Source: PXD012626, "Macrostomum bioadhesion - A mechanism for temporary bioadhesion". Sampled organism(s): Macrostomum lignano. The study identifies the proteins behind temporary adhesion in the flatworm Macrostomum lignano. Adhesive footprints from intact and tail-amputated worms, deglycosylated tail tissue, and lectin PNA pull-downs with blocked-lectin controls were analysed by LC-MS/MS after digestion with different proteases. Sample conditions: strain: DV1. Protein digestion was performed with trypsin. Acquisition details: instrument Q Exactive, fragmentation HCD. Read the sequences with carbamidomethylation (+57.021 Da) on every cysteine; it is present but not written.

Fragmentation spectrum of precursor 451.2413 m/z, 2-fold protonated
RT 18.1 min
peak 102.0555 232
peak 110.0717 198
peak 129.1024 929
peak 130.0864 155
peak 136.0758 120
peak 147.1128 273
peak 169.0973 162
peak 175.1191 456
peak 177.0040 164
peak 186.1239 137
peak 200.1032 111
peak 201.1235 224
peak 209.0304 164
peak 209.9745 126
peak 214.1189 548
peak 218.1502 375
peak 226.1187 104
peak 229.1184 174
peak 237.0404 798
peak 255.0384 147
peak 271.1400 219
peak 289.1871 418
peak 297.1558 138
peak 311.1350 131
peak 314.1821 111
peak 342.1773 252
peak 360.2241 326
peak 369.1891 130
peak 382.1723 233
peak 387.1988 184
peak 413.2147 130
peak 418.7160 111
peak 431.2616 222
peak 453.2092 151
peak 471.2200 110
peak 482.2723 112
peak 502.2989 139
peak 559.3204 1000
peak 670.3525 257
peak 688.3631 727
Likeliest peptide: GGVEGAAAAAK (secure, 99%)
Modified residues: none | Error: +1.7 ppm | Explained intensity: 65%
Peak annotations:
102.0555 immonium E
129.1024 y1-H2O
130.0864 y1-NH3
147.1128 y1
186.1239 a3
200.1032 internal-GAA
201.1235 y2-NH3
214.1189 b3
218.1502 y2
229.1184 internal-VE
271.1400 internal-GAAA
289.1871 y3
360.2241 y4
382.1723 b5-H2O
431.2616 y5
453.2092 b6-H2O
471.2200 b6
502.2989 y6
559.3204 y7
670.3525 y8-H2O
688.3631 y8